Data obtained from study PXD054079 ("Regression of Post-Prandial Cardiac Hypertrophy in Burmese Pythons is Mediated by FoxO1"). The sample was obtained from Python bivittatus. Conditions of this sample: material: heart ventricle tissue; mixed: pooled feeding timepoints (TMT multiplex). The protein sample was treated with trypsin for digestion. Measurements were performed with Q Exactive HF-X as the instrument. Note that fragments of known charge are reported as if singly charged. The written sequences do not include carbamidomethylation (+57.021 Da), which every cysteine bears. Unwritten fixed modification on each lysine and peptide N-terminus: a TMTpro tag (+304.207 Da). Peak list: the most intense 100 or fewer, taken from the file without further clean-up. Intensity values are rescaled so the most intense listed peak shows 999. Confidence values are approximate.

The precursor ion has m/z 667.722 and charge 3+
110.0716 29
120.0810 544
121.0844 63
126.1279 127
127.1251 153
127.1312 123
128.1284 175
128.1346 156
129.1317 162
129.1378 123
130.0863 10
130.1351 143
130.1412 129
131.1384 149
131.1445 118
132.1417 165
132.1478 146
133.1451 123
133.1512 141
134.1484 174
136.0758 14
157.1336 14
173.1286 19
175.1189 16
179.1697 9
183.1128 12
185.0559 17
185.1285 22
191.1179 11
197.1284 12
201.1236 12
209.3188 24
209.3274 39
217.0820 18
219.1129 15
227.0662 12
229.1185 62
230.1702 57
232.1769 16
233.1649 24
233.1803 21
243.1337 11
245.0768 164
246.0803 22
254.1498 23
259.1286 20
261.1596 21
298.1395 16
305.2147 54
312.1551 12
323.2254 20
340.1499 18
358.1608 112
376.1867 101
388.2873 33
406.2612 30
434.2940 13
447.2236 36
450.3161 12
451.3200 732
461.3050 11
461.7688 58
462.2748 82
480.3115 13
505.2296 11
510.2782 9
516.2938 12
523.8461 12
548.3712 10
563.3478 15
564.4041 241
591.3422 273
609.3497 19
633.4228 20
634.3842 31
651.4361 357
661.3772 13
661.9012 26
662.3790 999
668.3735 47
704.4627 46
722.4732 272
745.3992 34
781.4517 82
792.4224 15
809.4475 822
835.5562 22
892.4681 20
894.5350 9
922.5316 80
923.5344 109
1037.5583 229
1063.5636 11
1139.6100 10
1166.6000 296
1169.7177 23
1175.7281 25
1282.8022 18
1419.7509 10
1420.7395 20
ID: TGQAFLDELASIK - high
Molecular formula: C78[13C]14H151N17[15N]4O27
Explained intensity: 90%
Cleavages seen: 11 of 12
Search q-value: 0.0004
Source protein: 2',3'-cyclic-nucleotide 3'-phosphodiesterase (CNP, A0A9F2PNB9)
Fragment annotation: {"120.0810": "immonium F", "121.0844": "immonium F 13C", "126.1279": "reporter ion", "127.1251": "reporter ion", "127.1312": "reporter ion", "128.1284": "reporter ion", "128.1346": "reporter ion", "129.1317": "reporter ion", "129.1378": "reporter ion", "130.1351": "reporter ion", "130.1412": "reporter ion", "131.1384": "reporter ion", "131.1445": "reporter ion", "132.1417": "reporter ion", "132.1478": "reporter ion", "133.1451": "reporter ion", "133.1512": "reporter ion", "134.1484": "reporter ion", "157.1336": "internal LA-28", "173.1286": "internal SI-28", "183.1128": "internal SI-18", "185.1285": "internal LA", "191.1179": "internal AF-28", "201.1236": "internal SI", "217.0820": "internal DE-28", "219.1129": "internal AF", "227.0662": "internal DE-18", "229.1185": "internal LD", "233.1649": "internal FL-28", "243.1337": "internal EL", "245.0768": "internal DE", "246.0803": "internal DE 13C", "261.1596": "internal FL", "305.2147": "whole tag", "340.1499": "internal LDE-18", "358.1608": "internal LDE", "376.1867": "internal FLD", "406.2612": "b1", "434.2940": "y1-17", "447.2236": "internal AFLD", "451.3200": "y1", "505.2296": "internal FLDE", "563.3478": "a3", "564.4041": "y2", "591.3422": "b3", "633.4228": "y3-18", "634.3842": "a4", "651.4361": "y3", "662.3790": "b4", "704.4627": "y4-18", "722.4732": "y4", "781.4517": "a5", "792.4224": "b5-17", "809.4475": "b5", "835.5562": "y5", "894.5350": "a6", "922.5316": "b6", "1037.5583": "b7", "1166.6000": "b8", "1419.7509": "b11-18", "1420.7395": "b11-17"}